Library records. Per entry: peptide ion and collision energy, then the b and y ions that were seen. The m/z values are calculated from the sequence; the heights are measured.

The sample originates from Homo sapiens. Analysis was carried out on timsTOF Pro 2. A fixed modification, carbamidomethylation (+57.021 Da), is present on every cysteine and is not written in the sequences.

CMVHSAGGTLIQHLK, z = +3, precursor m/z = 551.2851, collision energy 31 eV
292.0784:49 (b2)
391.1468:45 (b3)
397.2558:45 (y3)
451.1864:77 (b9^2)
525.3143:100 (y4)
528.2057:78 (b4)
615.2378:32 (b5)
638.3984:75 (y5)
686.2749:58 (b6)
751.4825:50 (y6)
800.3178:56 (b8)
901.3655:51 (b9)
966.5731:33 (y9)
1124.6422:67 (y11)

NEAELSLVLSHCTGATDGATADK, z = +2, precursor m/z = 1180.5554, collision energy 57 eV
557.2566:36 (b5)
677.3101:100 (y7)
778.3577:23 (y8)
849.3948:91 (y9)
856.4411:43 (b8)
906.4163:71 (y10)
1167.4946:51 (y12)
1304.5536:100 (y13)
1511.7158:20 (b14)

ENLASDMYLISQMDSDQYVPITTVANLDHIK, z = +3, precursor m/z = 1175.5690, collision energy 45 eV
357.1768:25 (b3)
428.2140:29 (b4)
512.2827:36 (y4)
556.3090:57 (y10^2)
625.3668:100 (y5)
630.2729:18 (b6)
661.3774:73 (y12^2)
710.9116:37 (y13^2)
739.4097:31 (y6)
761.3134:24 (b7)
792.4432:44 (y14^2)
810.4468:27 (y7)
924.3768:36 (b8)
957.5020:68 (y17^2)
1010.5629:10 (y9)
1037.4608:38 (b9)
1111.6106:12 (y10)
1144.5649:29 (y20^2)
1150.5449:52 (b10)
1188.0811:30 (y21^2)
1301.1650:43 (y23^2)
1321.7474:4 (y12)
1505.7305:17 (y26^2)
1583.8792:30 (y14)
1584.7650:31 (y28^2)

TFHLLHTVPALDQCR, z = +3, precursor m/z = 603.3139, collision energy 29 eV
386.1823:64 (b3)
425.7321:67 (b7^2)
430.2082:100 (y7^2)
463.2082:41 (y3)
475.2664:58 (b8^2)
499.2664:55 (b4)
559.3113:96 (b10^2)
578.2351:36 (y4)
612.3504:90 (b5)
655.3377:63 (y11^2)
673.3668:65 (b12^2)
691.3192:48 (y5)
749.4093:57 (b6)
762.3563:34 (y6)
850.4570:42 (b7)
859.4091:73 (y7)
949.5254:37 (b8)
1059.5251:54 (y9)

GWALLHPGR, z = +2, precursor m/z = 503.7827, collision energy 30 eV
315.1452:39 (b3)
329.1932:71 (y3)
428.2292:33 (b4)
466.2521:43 (y4)
579.3362:46 (y5)
678.3722:33 (b6)
692.4202:58 (y6)
763.4573:100 (y7)

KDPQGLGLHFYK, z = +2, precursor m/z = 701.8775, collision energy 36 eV
310.1761:43 (y2)
457.2445:69 (y3)
594.3035:100 (y4)
639.3461:57 (b6)
696.3675:42 (b7)
707.3875:33 (y5)
764.4090:100 (y6)
934.5145:28 (y8)
946.5105:43 (b9)
1062.5731:28 (y9)
1093.5789:37 (b10)
1159.6259:78 (y10)
1256.6422:33 (b11)
1274.6528:40 (y11)

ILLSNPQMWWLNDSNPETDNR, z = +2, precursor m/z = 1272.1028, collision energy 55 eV
404.1888:18 (y3)
505.2365:42 (y4)
541.3344:66 (b5)
634.2791:36 (y5)
731.3318:74 (y6)
766.4457:71 (b7)
845.3748:33 (y7)
897.4863:78 (b8)
932.4068:100 (y8)
1047.4337:29 (y9)
1161.4767:98 (y10)
1269.6449:20 (b10)
1460.6400:34 (y12)

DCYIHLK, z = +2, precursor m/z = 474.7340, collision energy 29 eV
260.1969:88 (y2)
397.2558:84 (y3)
510.3398:69 (y4)
673.4032:88 (y5)
802.3552:100 (b6)
833.4338:20 (y6)

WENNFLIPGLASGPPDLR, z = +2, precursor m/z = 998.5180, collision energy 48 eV
316.1292:40 (b2)
430.1721:22 (b3)
500.2827:44 (y4)
544.2150:27 (b4)
597.3355:74 (y5)
654.3569:29 (y6)
691.2834:32 (b5)
741.3890:63 (y7)
804.3675:18 (b6)
812.4261:33 (y8)
917.4516:26 (b7)
925.5101:14 (y9)
982.5316:17 (y10)
1071.5258:49 (b9)
1079.5844:100 (y11)
1192.6685:17 (y12)
1255.6470:23 (b11)
1305.7526:19 (y13)
1452.8209:18 (y14)
1566.8639:16 (y15)

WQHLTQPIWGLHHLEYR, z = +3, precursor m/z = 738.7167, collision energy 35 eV
452.2041:46 (b3)
484.2591:100 (y7^2)
580.3090:32 (y4)
605.8094:66 (y9^2)
710.8779:50 (y11^2)
717.3679:29 (y5)
825.4310:80 (y13^2)
854.4268:35 (y6)
881.9730:81 (y14^2)
1020.5156:39 (b16^2)
1024.5323:38 (y8)
1210.6116:21 (y9)
1420.7484:36 (y11)

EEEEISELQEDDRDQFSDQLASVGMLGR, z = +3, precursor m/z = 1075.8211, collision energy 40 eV
259.0925:58 (b2)
345.2245:100 (y3)
517.1777:78 (b4)
533.2864:85 (y5)
630.2617:59 (b5)
632.3549:47 (y6)
719.3868:86 (y7)
790.4240:52 (y8)
801.8419:64 (b13^2)
846.3363:41 (b7)
859.3554:44 (b14^2)
903.5081:27 (y9)
1040.4349:54 (b17^2)
1069.9922:54 (y19^2)
1097.9484:47 (b18^2)
1134.0215:47 (y20^2)
1190.5635:43 (y21^2)
1218.5197:22 (b20^2)
1233.6256:24 (y12)
1254.0382:64 (b21^2)
1255.0848:62 (y22^2)
1297.5543:75 (b22^2)
1298.6008:58 (y23^2)
1355.1428:31 (y24^2)